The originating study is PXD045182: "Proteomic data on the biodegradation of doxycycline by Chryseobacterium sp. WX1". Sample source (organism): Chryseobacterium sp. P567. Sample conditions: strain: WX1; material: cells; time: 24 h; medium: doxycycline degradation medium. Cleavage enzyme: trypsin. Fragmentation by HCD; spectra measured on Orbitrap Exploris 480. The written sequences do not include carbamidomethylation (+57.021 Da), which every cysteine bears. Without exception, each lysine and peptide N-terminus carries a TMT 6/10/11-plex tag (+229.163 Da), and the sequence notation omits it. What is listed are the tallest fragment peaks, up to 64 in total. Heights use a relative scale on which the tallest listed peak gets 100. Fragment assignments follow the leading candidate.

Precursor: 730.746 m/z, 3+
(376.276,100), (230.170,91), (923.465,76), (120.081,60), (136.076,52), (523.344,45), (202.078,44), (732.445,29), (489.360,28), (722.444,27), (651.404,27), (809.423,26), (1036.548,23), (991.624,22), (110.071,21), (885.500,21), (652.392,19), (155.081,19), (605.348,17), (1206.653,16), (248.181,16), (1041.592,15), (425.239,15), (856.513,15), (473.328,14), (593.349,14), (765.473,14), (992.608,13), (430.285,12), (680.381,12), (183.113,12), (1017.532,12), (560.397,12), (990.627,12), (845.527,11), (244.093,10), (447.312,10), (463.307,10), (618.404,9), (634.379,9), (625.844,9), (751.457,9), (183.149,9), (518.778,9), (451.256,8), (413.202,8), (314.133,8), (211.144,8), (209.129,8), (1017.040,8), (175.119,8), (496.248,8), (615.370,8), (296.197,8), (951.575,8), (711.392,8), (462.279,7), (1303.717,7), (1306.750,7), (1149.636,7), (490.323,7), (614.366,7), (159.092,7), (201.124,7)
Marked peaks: y1 376.276, y2 523.344, y3 651.404, y4 722.444, y5 885.500, y7 1041.592, y9++ 634.379, b2 430.285, b3 593.349, b4 680.381, b5 809.423, b6 923.465, b7 1036.548, b8 1149.636, b9 1206.653, int(EN) 244.093, immonium F 120.081, immonium Y 136.076, tag ion 230.170
Candidates:
1. TVYSENILGVYAQFK [99%]
Modified residues: only the fixed ones; Molecular formula: C97[13C]8H162N20[15N]2O28; Share of listed intensity explained: 54%; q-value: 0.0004; Protein: TonB-dependent receptor (EU348_09535, A0A411DM21); Order not fixed by the main ion series: T1-V2